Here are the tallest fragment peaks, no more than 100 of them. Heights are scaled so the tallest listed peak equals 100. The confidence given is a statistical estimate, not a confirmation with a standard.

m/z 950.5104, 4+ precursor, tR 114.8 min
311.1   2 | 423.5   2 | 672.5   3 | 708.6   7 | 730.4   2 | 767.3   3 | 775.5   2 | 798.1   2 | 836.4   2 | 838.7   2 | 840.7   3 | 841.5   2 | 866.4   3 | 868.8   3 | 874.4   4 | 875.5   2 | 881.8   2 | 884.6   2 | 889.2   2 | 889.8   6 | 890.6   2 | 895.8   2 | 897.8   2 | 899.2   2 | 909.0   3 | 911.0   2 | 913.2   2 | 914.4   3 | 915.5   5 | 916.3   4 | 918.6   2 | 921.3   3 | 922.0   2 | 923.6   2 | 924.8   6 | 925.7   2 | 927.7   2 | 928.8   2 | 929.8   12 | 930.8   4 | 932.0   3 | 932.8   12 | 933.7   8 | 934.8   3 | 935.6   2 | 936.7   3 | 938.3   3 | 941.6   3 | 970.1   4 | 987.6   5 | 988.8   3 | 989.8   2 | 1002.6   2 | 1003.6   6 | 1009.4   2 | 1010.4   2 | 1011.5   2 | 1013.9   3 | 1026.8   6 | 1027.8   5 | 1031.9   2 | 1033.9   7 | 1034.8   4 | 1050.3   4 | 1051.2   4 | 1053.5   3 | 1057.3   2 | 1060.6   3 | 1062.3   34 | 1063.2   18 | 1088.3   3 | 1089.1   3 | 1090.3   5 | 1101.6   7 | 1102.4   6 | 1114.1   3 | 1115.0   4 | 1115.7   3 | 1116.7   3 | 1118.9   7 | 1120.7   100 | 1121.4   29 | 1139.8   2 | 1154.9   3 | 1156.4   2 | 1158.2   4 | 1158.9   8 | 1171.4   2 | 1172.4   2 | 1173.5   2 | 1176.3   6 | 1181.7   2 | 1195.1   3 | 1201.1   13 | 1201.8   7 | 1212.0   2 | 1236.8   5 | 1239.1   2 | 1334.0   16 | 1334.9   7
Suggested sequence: QAQIPLAAVIKPFADIPSNETPLYLVNH[+57.0215]GESGPVR [35%] / QAQIPLAAVIKPFADIPSNETPLYLVNHGE[+57.0215]SGPVR [15%] / QAQIPLAAVIKPFADIPSNE[+57.0215]TPLYLVNHGESGPVR [10%] / QAQIPLAAVIKPFAD[+57.0215]IPSNETPLYLVNHGESGPVR [10%] / anything else [30%]
Too few site-determining ions to place the modification firmly.
Assigned peaks (top candidate):
m/z 1120.7: y31+++
m/z 1062.3: y19++
m/z 1334.0: y24++
m/z 1201.1: y33+++

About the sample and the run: This sample is of Rattus norvegicus origin. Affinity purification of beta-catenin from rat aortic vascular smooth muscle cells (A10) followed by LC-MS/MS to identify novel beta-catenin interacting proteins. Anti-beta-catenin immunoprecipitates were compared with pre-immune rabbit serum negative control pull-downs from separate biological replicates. Sample conditions: strain: A10 (ATCC CRL-1476); material: aortic vascular smooth muscle cells; medium: high glucose DMEM with 10% fetal bovine serum; treatment: rabbit serum control pull-down; extract: immunoprecipitate eluate. Protein cleavage by trypsin. Fragmentation was carried out by CID, with LTQ Orbitrap Elite as the instrument. Fragment tolerance: 0.5 m/z.